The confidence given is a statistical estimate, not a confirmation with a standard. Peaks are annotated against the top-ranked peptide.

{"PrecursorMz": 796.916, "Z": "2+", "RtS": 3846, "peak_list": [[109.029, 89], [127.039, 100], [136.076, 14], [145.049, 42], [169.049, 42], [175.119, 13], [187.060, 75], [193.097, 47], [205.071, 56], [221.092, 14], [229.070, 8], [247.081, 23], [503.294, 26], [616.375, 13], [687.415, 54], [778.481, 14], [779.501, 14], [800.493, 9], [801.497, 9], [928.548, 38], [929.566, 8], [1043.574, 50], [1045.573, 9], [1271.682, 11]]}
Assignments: 175.119 -> y1 +R | 503.294 -> y4 +NTI | 616.375 -> y5 +I | 687.415 -> y6 +A | 800.493 -> y7 +L | 928.548 -> y8 +Q | 1043.574 -> y9 +D | 1271.682 -> y11 +DL | 221.092 -> b2 +GY | 193.097 -> a2 | 136.076 -> Y immonium
Match: GYTDLDQLAINTIR
Confidence: 99%
Modifications: none; Formula: C69H113N19O24; Theoretical neutral mass: 1591.8206 Da; Intensity explained: 37%; Backbone bonds with an ion: 9 of 13; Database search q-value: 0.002

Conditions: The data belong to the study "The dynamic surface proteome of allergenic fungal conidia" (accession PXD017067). The study profiles surface-exposed and secreted proteins of allergenic fungal conidia by trypsin shaving, comparing the Aspergillus fumigatus surface proteome across growth temperatures and germination stages, and extends the comparison to Alternaria alternata, Penicillium rubens and Cladosporium herbarum. Enzyme used for proteolysis: trypsin. The instrument was Q Exactive.